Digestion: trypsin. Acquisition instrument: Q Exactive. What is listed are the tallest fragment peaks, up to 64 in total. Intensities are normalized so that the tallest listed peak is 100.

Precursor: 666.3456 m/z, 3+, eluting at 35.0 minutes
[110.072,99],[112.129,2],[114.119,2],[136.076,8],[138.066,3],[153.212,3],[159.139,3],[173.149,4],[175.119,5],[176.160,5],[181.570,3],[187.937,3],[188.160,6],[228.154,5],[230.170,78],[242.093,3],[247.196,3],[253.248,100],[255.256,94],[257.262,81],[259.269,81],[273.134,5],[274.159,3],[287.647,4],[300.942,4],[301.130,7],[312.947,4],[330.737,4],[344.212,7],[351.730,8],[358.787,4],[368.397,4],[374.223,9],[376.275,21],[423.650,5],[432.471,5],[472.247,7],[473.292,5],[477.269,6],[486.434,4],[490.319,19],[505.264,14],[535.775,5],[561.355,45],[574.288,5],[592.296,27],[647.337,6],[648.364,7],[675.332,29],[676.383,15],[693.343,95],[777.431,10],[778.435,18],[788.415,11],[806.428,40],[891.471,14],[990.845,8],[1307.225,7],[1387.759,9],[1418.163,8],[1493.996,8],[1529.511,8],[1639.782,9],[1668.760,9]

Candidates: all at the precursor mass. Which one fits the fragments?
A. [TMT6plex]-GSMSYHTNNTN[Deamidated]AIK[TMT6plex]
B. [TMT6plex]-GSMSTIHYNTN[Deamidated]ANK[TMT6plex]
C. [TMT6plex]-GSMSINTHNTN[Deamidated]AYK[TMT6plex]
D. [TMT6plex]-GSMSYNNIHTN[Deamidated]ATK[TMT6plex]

B.

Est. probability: 99%
Peak identities:
110.072  Imm-H
693.343  b5
230.170  whole tag
561.355  y3
806.428  b6
675.332  b5-H2O
592.296  b4
376.275  y1
490.319  y2
778.435  a6
676.383  y4
505.264  b3
891.471  y6
788.415  b6-H2O
777.431  y5
374.223  b2
136.076  Imm-Y
472.247  b7++
301.130  internal-HY
477.269  a3
473.292  y2-NH3
574.288  b4-H2O
273.134  internal-HY-CO